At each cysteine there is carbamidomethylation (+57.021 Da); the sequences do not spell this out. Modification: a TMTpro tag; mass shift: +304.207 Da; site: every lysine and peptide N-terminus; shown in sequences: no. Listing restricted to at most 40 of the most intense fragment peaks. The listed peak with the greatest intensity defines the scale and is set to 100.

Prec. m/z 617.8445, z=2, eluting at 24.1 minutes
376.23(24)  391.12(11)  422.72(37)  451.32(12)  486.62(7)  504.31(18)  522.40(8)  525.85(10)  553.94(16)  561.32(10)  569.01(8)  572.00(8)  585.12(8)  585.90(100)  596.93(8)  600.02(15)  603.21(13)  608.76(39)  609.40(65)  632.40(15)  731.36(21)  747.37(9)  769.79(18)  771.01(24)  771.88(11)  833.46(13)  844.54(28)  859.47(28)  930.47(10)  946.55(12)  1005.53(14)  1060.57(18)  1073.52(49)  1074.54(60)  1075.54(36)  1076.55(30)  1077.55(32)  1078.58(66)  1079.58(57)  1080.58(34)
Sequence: AQGASNLNR
Confidence in the match: near certain
Modified residues: only the fixed ones; Chemical formula: C44[13C]7H88N16[15N]2O17; Monoisotopic mass: 1233.6750 Da; Share of listed intensity explained: 21%; Cleavages seen: 7 of 8; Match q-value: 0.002; Taxon: Rattus norvegicus; Order not shown by the fragments: S5-N6
Peak annotations:
376.23(24)(b1+)  391.12(11)(?)  422.72(37)(?)  451.32(12)(?)  486.62(7)(?)  504.31(18)(b2+)  522.40(8)(?)  525.85(10)(?)  553.94(16)(?)  561.32(10)(b3+)  569.01(8)(?)  572.00(8)(?)  585.12(8)(?)  585.90(100)(?)  596.93(8)(?)  600.02(15)(?)  603.21(13)(y5+)  608.76(39)(precursor-H2O++)  609.40(65)(?)  632.40(15)(b4+)  731.36(21)(y7+)  747.37(9)(?)  769.79(18)(?)  771.01(24)(?)  771.88(11)(?)  833.46(13)(b6+)  844.54(28)(?)  859.47(28)(y8+)  930.47(10)(?)  946.55(12)(b7+)  1005.53(14)(?)  1060.57(18)(b8+)  1073.52(49)(?)  1074.54(60)(?)  1075.54(36)(?)  1076.55(30)(?)  1077.55(32)(?)  1078.58(66)(?)  1079.58(57)(?)  1080.58(34)(?)

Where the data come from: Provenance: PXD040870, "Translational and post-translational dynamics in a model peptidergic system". Sample organism: Rattus norvegicus. The sample: strain: Sprague Dawley; material: supraoptic nucleus (neuronal cell bodies); group: treatments mixed within TMT plex: control and 48 h water deprivation; fraction: 13. Proteolytic enzyme: trypsin. Spectra from Orbitrap Fusion Lumos, fragmentation method CID. Fragment masses are of low resolution, good to about 0.5 m/z.